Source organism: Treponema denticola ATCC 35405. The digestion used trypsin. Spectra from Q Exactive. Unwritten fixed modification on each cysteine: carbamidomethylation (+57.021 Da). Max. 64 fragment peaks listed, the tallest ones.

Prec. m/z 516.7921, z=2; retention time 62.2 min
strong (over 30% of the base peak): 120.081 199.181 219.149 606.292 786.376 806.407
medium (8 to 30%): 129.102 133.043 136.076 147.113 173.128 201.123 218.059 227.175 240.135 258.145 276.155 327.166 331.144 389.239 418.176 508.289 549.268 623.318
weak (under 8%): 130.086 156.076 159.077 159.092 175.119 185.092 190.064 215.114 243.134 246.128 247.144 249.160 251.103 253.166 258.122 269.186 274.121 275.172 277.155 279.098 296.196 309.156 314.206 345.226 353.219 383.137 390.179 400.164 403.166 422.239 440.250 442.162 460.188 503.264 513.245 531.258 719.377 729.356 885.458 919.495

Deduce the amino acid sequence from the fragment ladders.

With a charge of 2+, the precursor at m/z 516.7921 amounts to 1031.570 Da as a neutral molecule.

Stepping through the y ions from the C-terminus, beginning from water plus a proton (19.018):
y1 147.113: +128.095 = K
y2 276.155: +129.042 = E
y3 389.239: +113.084 = L/I
y4 549.268: +160.029 = C(+57.02)
y5 606.292: +57.024 = G
y6 719.377: +113.085 = L/I
y7 806.407: +87.030 = S
y8 919.495: +113.088 = L/I
From the final y ion to the full peptide (MH+): 113.08 = L/I

Stepping through the b ions from the N-terminus, beginning from a proton (1.007):
b2 227.175: +226.168 = possibly L/I + L/I
b3 314.206: +87.031 = S

Sequence matched: LISLGCLEK (theoretical mass 1031.569 Da). Note that the steps do not separate L from I.

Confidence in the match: near certain, 99%
Ion assignments: 129.10 = y1-H2O, 130.09 = y1-NH3, 133.04 = C(cam) immonium, 147.11 = y1, 199.18 = a2, 227.18 = b2, 258.15 = y2-H2O, 276.16 = y2, 296.20 = b3-H2O, 314.21 = b3, 331.14 = LGC internal, 389.24 = y3, 403.17 = CLE internal, 418.18 = SLGC internal, 460.19 = GCLE internal, 531.26 = y4-H2O, 549.27 = y4, 606.29 = y5, 719.38 = y6, 806.41 = y7, 919.50 = y8
Probable co-eluting peptide: FVYDYLRG [z=2] - 247.14 = b2, 345.23 = y3, 508.29 = y4, 623.32 = y5, 786.38 = y6